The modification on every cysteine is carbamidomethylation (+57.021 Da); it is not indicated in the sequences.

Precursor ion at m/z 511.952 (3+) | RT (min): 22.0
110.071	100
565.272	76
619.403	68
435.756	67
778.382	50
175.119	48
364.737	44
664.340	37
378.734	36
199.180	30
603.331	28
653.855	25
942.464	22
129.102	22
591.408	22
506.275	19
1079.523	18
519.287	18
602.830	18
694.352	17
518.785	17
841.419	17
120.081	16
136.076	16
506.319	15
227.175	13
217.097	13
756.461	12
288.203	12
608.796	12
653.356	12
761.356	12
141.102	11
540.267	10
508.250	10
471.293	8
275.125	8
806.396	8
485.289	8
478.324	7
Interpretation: HRLVLHNVGFADR
Probability: 99%
Not ruled out: -
Molecular formula: C68H108N24O17
Calculated mass: 1532.8324 Da
Intensity explained: 60%
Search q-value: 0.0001
From protein: Obscurin (OBSCN, Q5VST9)
Measured neutral mass: 1532.834 Da
Order not shown by the fragments: H1-V4, F10-D12
Annotation: Imm-H 110.07 | Imm-F 120.08 | y1 175.12 | b6(2+) 378.73 | b7(2+) 435.76 | a4 478.32 | b8(2+) 485.29 | precursor-NH3(3+) 506.28 | b4 506.32 | y4 508.25 | y5 565.27 | a5 591.41 | b5 619.40 | y6 664.34 | b6 756.46 | y7-NH3 761.36 | y7 778.38

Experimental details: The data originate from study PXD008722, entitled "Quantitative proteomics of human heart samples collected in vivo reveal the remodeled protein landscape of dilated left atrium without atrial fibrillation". The analysed material came from Homo sapiens. The enzyme used for digestion was trypsin. Tandem mass spectra were obtained on Q Exactive by means of HCD fragmentation.